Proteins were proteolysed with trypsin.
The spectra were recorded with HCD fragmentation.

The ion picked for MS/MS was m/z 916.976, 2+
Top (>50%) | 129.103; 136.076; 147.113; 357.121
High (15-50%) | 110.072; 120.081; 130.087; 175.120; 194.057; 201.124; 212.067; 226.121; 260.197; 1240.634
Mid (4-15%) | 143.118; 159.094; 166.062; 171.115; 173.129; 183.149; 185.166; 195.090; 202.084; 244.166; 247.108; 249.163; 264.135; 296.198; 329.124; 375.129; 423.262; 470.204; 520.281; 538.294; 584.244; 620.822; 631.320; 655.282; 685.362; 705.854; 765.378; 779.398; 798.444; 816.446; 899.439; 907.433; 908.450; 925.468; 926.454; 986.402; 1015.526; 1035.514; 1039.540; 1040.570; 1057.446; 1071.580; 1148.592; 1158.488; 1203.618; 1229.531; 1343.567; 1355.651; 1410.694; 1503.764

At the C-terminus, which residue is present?
K (lysine).

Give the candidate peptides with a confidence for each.
- SNKGDKYELLFDYIK - 99%

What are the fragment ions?
y1-H2O 129.103, imm(Y) 136.076, y1 147.113, imm(F) 120.081, y1-NH3 130.087, y2 260.197, y3 423.262, b12 2+ 705.854, precursor-NH3 2+ 908.450, y8 1040.570, y12 1503.764, b9 1035.514, y9 1203.618, b12 1410.694, y4 538.294, y5 685.362, y13 2+ 816.446, y6 798.444, b2 202.084, b10 1148.592, y4-H2O 520.281

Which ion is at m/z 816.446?
Peak at m/z 816.446, assigned y13 2+: the last 13 residues (KGDKYELLFDYIK), charge 2+.

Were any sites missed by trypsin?
2; cleavage was missed after K3 and K6.

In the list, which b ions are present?
b2, b9, b10 and b12.

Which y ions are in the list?
y1, y2, y3, y4, y5, y6, y8, y9, y12 and y13.